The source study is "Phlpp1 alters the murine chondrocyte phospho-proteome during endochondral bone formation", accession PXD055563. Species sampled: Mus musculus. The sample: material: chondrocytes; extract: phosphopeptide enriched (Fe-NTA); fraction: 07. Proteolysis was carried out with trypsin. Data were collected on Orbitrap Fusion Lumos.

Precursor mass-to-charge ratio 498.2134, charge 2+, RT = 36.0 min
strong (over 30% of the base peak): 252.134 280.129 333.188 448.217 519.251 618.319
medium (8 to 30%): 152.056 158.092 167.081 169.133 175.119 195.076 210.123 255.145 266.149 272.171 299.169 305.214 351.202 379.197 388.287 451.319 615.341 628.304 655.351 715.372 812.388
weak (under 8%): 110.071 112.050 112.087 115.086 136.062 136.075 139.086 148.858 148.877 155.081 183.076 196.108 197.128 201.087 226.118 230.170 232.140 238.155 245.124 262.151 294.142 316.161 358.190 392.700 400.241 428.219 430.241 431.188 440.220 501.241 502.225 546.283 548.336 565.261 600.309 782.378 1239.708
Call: (+42.01)-AS(+79.97)PVADASR (0.99)
Molecular formula: C37H63N12O18P
Calculated mass: 994.4121 Da
Matched intensity: 53%
Backbone bonds with an ion: 7 of 8
Neutral mass: 994.412 Da
Order taken from the database: A1-S2
Interpreted peaks:
R-NH3 immonium 112.087
y1-NH3 158.092
internal-PV-CO 169.133
y1 175.119
b2-H3PO4 183.076
internal-PV 197.128
y2-NH3 245.124
y2 262.151
b3-H3PO4 280.129
y3-NH3 316.161
y3 333.188
y7 2+ 358.190
b4-H3PO4 379.197
y8-H3PO4 2+ 392.700
y4-NH3 431.188
y4 448.217
y5-H2O 501.241
y5-NH3 502.225
y5 519.251
b6-H3PO4 565.261
y6-H2O 600.309
y6 618.319
y7 715.372